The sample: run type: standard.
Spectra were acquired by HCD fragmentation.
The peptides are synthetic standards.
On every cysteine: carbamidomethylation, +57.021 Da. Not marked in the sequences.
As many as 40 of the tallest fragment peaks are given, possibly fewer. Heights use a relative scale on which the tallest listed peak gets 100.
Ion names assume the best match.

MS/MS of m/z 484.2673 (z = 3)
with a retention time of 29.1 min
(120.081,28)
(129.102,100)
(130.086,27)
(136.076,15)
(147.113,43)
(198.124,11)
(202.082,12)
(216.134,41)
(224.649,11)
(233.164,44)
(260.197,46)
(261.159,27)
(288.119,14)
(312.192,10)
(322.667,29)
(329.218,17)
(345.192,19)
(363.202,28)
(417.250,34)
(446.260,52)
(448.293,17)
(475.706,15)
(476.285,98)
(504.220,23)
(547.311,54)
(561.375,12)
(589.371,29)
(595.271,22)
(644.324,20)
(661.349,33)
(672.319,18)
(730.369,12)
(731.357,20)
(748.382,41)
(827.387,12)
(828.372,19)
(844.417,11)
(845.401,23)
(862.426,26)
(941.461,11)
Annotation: imm. F (120.081), y1-H2O (129.102), y1-NH3 (130.086), y1 (147.113), b2-H2O (198.124), int(NS) (202.082), b2 (216.134), int(FI-CO) (233.164), y2 (260.197), int(FI) (261.159), int(TGE) (288.119), y6-NH3^2 (322.667), b3-H2O (345.192), b3 (363.202), y4 (446.260), a4 (448.293), b4 (476.285), y5 (547.311), a5 (561.375), b5 (589.371), y6-NH3 (644.324), y6 (661.349), y7-H2O (730.369), y7-NH3 (731.357), y7 (748.382), y8-H2O (844.417), y8-NH3 (845.401), y8 (862.426)
Peptide matches:
1. SKFIINSNTGEIK (99%)
Modifications: none
Formula: C64H107N17O21
Calculated monoisotopic mass: 1449.7827 Da
Error: -1.8 ppm
Share of listed intensity explained: 82%
Cleavages seen: 10 of 12
Order not shown by the fragments: S1-K2, G10-E11